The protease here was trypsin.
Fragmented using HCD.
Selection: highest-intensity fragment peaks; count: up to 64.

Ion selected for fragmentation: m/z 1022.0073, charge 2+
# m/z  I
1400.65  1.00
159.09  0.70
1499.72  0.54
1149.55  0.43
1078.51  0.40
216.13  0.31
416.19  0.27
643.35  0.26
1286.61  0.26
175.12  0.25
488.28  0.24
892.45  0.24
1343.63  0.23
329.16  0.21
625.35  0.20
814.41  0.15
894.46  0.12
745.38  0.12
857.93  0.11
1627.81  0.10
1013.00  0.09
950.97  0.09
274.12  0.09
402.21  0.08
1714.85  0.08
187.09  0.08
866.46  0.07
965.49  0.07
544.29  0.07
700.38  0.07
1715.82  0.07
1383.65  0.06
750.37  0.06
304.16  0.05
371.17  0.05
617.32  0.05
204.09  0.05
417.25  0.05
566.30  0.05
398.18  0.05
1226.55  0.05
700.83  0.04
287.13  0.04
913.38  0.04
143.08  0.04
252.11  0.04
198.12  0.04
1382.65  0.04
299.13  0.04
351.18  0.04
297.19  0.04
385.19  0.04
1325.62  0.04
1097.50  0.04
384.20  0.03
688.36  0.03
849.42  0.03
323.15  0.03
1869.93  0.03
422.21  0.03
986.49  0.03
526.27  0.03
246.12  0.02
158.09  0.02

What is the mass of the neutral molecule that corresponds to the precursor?
From (m/z − 1.00728) × 2 we get 2042.000 Da.

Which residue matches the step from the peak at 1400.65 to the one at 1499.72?
Gap: 99.07 | Match: valine (V) | Residue mass: 99.07

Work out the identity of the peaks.
b2	143.08
y1-NH3	158.09
imm. W	159.09
y1	175.12
internal-SK-H2O	198.12
internal-SK	216.13
internal-WS-CO	246.12
internal-GGH	252.11
internal-WS	274.12
y2-NH3	287.13
y2	304.16
internal-GGHA	323.15
b3	329.16
internal-VGGH	351.18
internal-WSK-H2O	384.20
b4-H2O	398.18
internal-WSK	402.21
b4	416.19
y3	417.25
y4	488.28
b5-H2O	526.27
b5	544.29
y5	617.32
b6-H2O	625.35
b6	643.35
y6	688.36
b7	700.38
y14 2+	700.83
y7	745.38
y15 2+	750.37
y16 2+	814.41
y17 2+	857.93
a9	866.46
y8	892.45
b9	894.46
y18 2+	950.97
b10	965.49
y19 2+	986.49
prec-H2O 2+	1013.00
y10	1078.51
y11	1149.55
y12	1286.61
y13-H2O	1325.62
y13	1343.63
y14-H2O	1382.65
y14-H2O 13C	1383.65
y14	1400.65
y15	1499.72
y16	1627.81
y17	1714.85

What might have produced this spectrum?
AAWSKVGGHAGEFGAEALER
Conf.: 99%
Other possibilities: none found

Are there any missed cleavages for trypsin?
1, C-terminal to K5.

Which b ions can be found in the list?
b2, b3, b4, b5, b6, b7, b9 and b10.

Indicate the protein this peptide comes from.
Globin domain-containing protein (A0A3Q2I7K7), residues 13 to 32 (not unique: other genes encoding it, 1).